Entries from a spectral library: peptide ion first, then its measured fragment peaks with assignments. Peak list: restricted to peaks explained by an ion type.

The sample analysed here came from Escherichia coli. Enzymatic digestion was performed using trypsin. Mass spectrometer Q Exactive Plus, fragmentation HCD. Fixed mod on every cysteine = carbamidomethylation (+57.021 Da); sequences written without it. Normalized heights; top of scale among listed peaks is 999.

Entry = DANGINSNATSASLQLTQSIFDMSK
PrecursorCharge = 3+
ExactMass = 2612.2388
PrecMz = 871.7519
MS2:
187.071,124 = b2
201.123,148 = internal SL
214.155,67 = internal LQ-CO
215.138,62 = internal LT
230.113,92 = internal TQ
234.145,327 = y2
242.150,222 = internal LQ
285.155,63 = internal NGI
301.114,81 = b3
311.170,54 = internal SLQ-H2O
325.187,53 = internal QLT-H2O
329.182,92 = internal SLQ
343.199,51 = internal QLT
358.135,516 = b4
365.184,293 = y3
387.162,58 = internal NSNA
443.224,163 = a5
454.191,97 = b5-NH3
471.220,263 = b5
480.211,416 = y4
568.234,54 = b6-NH3
585.260,62 = b6
627.280,560 = y5
640.324,96 = y11-H2O++
640.811,53 = y11-NH3++
672.294,51 = b7
740.366,231 = y6
827.395,642 = y7
840.352,56 = b9-NH3
857.368,133 = b9
937.446,52 = y8-H2O
938.426,209 = y8-NH3
941.403,68 = b10-NH3
955.452,311 = y8
958.420,76 = b10
1039.480,58 = y9-NH3
1056.500,999 = y9
1098.480,69 = b12-H2O
1099.467,51 = b12-NH3
1116.492,53 = b12
1151.564,67 = y10-H2O
1152.568,70 = y10-NH3
1169.589,545 = y10
1185.508,214 = b13-H2O
1280.622,255 = y11-NH3
1297.646,285 = y11
1480.724,68 = y13-NH3
1497.757,155 = y13
Confidence: high, 99%

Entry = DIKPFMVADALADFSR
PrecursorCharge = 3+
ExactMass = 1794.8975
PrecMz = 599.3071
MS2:
157.133,90 = internal AL-CO
158.092,22 = y1-NH3
159.076,43 = internal AD-CO
171.112,27 = internal VA
175.118,88 = y1
185.128,49 = internal AL
187.071,94 = internal AD
201.123,250 = a2
229.117,78 = b2
235.107,18 = internal FS
245.126,83 = y2-NH3
258.108,67 = internal ADA
262.151,61 = y2
286.139,85 = internal VAD
300.155,45 = internal DAL
366.691,32 = b6++
371.190,21 = internal ADAL
376.168,81 = internal PFM
392.190,28 = y3-NH3
409.218,393 = y3
416.224,67 = b7++
451.742,36 = b8++
475.236,52 = internal PFMV
504.262,123 = internal KPFM
507.217,27 = y4-NH3
509.255,67 = b9++
524.245,452 = y4
546.276,28 = internal PFMVA
577.271,22 = y5-H2O
595.282,999 = y5
601.334,92 = b5
661.299,81 = internal PFMVAD
708.365,455 = y6
714.362,26 = b6-H2O
732.372,461 = b6
779.402,204 = y7
831.440,143 = b7
894.428,277 = y8
902.479,39 = b8
965.467,173 = y9
1017.503,154 = b9
1064.533,25 = y10
1088.541,155 = b10
Confidence: high, 99%